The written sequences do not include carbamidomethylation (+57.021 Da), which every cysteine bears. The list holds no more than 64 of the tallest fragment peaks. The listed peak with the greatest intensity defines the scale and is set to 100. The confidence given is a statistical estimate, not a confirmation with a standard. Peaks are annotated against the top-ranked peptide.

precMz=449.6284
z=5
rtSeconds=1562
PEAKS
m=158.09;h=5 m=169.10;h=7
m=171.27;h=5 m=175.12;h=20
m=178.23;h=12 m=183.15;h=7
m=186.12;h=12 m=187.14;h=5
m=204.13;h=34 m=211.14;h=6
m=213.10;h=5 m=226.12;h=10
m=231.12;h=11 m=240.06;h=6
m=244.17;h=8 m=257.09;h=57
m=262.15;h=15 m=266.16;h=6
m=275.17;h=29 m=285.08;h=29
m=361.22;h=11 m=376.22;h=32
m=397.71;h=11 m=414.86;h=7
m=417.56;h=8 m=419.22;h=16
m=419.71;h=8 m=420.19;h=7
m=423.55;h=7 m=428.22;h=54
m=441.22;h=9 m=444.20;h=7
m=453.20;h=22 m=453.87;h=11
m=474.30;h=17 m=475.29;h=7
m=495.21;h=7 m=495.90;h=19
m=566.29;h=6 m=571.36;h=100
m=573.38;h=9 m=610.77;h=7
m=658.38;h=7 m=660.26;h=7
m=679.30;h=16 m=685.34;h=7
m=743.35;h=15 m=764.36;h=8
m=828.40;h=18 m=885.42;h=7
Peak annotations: y_2 at 204.13, y_3 at 275.17, y_4 at 376.22, b_2 at 266.16, b_14++ at 743.35, b_14+++ at 495.90, b_16++ at 828.40, b_17++ at 885.42, y_2-H2O at 186.12, internal GPA at 226.12
Best candidate: KHGGPADEERHVGDLGNVTAGK (90%)
Chemical formula: C93H150N32O33
Calculated monoisotopic mass: 2243.1043 Da
Mass error: +0.6 ppm
Backbone bonds with an ion: 7 of 21
From protein: Superoxide dismutase [Cu-Zn] (Sod1, P08228)
Position in protein: 71-92
Protein's organism: Mus musculus
Observed mass: 2243.106 Da

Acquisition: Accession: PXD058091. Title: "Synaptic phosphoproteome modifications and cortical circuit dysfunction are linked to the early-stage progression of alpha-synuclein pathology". The sample material stems from Mus musculus. Sample details: strain: C57; material: sensorimotor cortex homogenate; treatment: alpha-synuclein preformed fibrils; time: 3 months post-injection; extract: phosphopeptide enrichment (PolyMAC). Enzyme: trypsin. Fragmentation by HCD; spectra measured on Orbitrap Fusion Lumos.